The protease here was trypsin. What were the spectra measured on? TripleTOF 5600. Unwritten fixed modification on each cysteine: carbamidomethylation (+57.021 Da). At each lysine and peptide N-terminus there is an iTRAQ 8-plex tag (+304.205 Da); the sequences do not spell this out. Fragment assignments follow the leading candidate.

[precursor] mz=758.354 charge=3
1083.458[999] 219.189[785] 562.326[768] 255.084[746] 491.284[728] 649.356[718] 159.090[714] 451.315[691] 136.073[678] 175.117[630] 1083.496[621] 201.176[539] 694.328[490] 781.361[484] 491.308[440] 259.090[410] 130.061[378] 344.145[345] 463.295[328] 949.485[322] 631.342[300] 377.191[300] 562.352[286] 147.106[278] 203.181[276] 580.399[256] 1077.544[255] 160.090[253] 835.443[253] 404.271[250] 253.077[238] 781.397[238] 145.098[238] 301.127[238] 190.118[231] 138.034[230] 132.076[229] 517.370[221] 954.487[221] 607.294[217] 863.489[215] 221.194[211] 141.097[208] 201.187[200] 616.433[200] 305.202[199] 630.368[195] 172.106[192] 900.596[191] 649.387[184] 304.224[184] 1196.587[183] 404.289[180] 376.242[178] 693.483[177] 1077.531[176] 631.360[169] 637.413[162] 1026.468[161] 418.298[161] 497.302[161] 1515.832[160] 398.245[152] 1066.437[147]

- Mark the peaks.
  175.12 y1, 377.19 y3, 607.29 y5, 694.33 y6, 781.36 y7, 1083.46 y10, 491.28 b1, 562.33 b2, 649.36 b3, 835.44 b4, 949.49 b5, 1077.54 b6, 1066.44 y10-NH3, 631.34 b3-H2O, 463.30 a1, 159.09 imm(W)

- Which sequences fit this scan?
  - WASWNQLGNMSSTEAMR (high, 99%)

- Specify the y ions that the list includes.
  y1, y3, y5, y6, y7 and y10.

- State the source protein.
  ACB domain-containing protein (Ahy_A09g044692, A0A445BKI9), residues 75 to 91 (other genes whose proteins hold it: 2).

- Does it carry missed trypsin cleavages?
  It has none.